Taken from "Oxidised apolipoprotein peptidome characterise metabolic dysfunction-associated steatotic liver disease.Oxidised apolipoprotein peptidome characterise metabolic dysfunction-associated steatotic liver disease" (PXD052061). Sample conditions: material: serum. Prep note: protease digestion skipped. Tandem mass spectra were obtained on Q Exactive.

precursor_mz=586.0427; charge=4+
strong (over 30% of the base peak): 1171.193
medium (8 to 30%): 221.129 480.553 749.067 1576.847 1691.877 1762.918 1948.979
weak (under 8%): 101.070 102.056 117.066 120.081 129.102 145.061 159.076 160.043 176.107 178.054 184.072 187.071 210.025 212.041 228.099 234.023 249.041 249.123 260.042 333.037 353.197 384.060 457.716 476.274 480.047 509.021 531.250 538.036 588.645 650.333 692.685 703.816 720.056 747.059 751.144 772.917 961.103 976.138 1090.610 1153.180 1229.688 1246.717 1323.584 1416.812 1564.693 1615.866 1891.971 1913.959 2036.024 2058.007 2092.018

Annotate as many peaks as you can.
  476.274 y4
  1090.610 y9
  1246.717 y10 +R
  1416.812 y12 +GL
  1576.847 y13 +C[Carbamidomethyl]
  1691.877 y14 +D
  1762.918 y15 +A
  1891.971 y16 +E
  1948.979 y17 +G
  650.333 y17+++
  2036.024 y18 +S
  249.123 b2 +TF
  1229.688 y10-NH3
  221.129 a2
  102.056 imm. E
  120.081 imm. F

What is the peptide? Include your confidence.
{"TFGSGEADC[Carbamidomethyl]GLRPLFEKKSLE": 0.99}

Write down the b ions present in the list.
b2.